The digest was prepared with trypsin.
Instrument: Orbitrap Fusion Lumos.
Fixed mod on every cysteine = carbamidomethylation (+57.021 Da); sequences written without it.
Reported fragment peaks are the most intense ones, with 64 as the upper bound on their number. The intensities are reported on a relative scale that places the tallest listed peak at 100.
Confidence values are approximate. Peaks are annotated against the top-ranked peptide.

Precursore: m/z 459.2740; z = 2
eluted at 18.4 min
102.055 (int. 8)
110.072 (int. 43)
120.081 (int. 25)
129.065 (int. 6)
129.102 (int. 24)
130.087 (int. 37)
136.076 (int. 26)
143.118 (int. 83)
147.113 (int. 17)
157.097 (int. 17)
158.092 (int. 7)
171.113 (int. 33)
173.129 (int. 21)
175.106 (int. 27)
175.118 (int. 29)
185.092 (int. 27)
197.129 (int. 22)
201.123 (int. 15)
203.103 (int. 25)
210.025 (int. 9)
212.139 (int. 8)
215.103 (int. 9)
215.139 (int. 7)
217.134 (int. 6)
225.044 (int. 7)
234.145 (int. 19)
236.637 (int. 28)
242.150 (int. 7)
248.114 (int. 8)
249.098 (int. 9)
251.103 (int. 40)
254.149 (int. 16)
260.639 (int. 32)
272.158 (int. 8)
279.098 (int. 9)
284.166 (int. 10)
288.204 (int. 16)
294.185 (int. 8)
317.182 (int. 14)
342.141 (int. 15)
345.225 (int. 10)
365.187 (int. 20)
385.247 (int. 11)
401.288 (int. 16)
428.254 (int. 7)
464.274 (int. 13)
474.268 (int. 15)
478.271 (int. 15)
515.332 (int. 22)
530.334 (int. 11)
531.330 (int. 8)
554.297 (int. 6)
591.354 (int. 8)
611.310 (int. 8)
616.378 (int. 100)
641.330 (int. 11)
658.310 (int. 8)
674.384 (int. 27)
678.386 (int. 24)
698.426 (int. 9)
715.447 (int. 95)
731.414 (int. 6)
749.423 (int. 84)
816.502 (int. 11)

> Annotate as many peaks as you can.
158.092 [y1-NH3]; 175.106 [a2]; 175.118 [y1]; 185.092 [b2-H2O]; 203.103 [b2]; 288.204 [y2]; 401.288 [y3]; 428.254 [internal VTNL]; 515.332 [y4]; 616.378 [y5]; 698.426 [y6-NH3]; 715.447 [y6]; 816.502 [y7]

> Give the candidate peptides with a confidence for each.
TTVTNLLR
Confidence in the match: 99%
Probable second peptide in the scan: AVASILMSK (2+), giving 147.113 [y1]; 171.113 [b2]; 234.145 [y2]; 242.150 [b3]; 365.187 [y3]; 478.271 [y4]; 591.354 [y5]; 678.386 [y6]; 749.423 [y7]